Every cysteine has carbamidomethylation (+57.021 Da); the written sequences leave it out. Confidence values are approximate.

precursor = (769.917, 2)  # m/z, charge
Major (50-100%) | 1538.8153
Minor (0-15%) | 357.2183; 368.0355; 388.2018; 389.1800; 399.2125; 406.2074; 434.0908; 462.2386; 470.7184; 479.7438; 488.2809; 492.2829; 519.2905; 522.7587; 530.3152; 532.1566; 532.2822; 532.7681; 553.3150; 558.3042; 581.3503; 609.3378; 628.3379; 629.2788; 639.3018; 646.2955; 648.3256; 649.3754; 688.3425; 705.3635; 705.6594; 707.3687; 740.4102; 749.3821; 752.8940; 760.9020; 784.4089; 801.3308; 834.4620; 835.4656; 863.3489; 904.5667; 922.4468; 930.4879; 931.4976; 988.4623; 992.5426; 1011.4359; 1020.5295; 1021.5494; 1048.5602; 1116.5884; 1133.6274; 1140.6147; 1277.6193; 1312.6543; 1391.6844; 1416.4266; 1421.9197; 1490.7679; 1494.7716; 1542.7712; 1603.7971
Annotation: precursor = 1538.8153, b8 = 1020.5295, precursor-H2O 2+ = 760.9020, b5 = 609.3378, b9 = 1133.6274, y3 = 406.2074, y4 = 519.2905, y5-NH3 = 688.3425, a5 = 581.3503, y5 = 705.3635, b7 isotope = 835.4656, b7 = 834.4620, y3-NH3 = 389.1800, b9-NH3 = 1116.5884, b3 = 399.2125, y7 = 930.4879, y9 = 1140.6147, b9-H2O 2+ = 558.3042
Possible identities:
  QNRPIPQWIQMK 90%
Mods: none; Formula: C69H111N21O17S; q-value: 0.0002; Protein match: Large ribosomal subunit protein eL39-like (Rpl39l, Q9CQD0); Residues: 19-30; Organism: Mus musculus; Stretches of unproven order: Q1-R3, P4-I5, P6-Q7, Q10-K12

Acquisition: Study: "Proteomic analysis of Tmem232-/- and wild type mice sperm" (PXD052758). The sample was prepared from Mus musculus. Conditions of this sample: material: sperm from caudal epididymis; time: 8 weeks old; multiplexed genotypes: Tmem232 knockout and wild type. Digestion was done with trypsin. The peptides were measured on timsTOF Pro. Charge deconvolution was applied to those fragments whose charge was readable.